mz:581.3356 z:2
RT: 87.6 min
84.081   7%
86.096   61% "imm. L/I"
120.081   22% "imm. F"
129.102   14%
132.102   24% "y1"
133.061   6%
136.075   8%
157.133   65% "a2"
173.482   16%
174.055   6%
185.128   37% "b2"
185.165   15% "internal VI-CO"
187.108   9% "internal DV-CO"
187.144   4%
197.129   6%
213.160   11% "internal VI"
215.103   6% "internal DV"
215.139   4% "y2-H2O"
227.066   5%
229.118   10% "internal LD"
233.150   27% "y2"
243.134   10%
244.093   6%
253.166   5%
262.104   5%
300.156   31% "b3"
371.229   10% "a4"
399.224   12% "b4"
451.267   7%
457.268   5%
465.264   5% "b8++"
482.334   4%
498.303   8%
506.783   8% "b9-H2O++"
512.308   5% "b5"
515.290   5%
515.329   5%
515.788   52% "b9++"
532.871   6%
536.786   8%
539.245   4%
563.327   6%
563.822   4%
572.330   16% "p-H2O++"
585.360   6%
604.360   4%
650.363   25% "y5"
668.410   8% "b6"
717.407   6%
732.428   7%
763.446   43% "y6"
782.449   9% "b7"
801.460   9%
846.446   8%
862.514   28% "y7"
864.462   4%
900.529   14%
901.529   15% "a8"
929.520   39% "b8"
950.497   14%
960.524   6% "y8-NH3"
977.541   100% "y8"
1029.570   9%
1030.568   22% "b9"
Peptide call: ALDVIRNFTL (confidence 99%)
Monoisotopic mass: 1160.6554 Da; Mass error: +1.1 ppm; Taxon: Homo sapiens; Measured neutral mass: 1160.657 Da

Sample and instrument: The sample is from Homo sapiens. Sample details: run type: fraction series; strain: SK-N-MC expressing HLA-A*02:01; material: cells; health: Ewing sarcoma; treatment: interferon gamma; dose: 100 IU/mL; time: 24 h; extract: HLA class I peptides (bb7.2 immunoprecipitation); fraction: 2. No protease was added before measurement. The peptide ions were fragmented by HCD; the mass spectrometer was Orbitrap Fusion.